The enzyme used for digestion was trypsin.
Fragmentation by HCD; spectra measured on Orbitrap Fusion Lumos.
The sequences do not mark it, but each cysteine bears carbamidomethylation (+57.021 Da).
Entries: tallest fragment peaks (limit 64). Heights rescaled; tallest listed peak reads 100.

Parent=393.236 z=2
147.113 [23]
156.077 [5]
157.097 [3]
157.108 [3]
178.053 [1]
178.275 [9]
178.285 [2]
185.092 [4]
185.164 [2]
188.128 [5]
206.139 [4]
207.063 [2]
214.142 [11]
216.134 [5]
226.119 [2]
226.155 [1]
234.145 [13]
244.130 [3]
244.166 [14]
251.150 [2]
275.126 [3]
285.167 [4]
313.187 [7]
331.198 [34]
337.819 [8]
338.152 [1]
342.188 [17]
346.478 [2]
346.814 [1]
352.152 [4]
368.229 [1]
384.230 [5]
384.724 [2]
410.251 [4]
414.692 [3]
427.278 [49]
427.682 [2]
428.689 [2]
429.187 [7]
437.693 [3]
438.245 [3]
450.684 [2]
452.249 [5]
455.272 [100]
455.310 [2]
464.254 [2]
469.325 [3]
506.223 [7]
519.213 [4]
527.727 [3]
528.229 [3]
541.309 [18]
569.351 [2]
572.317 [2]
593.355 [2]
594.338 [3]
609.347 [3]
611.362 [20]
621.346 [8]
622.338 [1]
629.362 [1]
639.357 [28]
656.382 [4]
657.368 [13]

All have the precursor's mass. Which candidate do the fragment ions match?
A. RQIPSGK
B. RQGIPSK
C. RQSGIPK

B, which is RQGIPSK.

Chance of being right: 0.99
Annotated peaks:
147.113	y1
157.097	PS-CO internal
185.092	PS internal
216.134	y2-H2O
234.145	y2
285.167	b2
313.187	y3-H2O
331.198	y3
342.188	b3
384.230	parent-H2O²⁺
384.724	parent-NH3²⁺
427.278	a4
438.245	b4-NH3
455.272	b4
611.362	a6
621.346	b6-H2O
629.362	y6
639.357	b6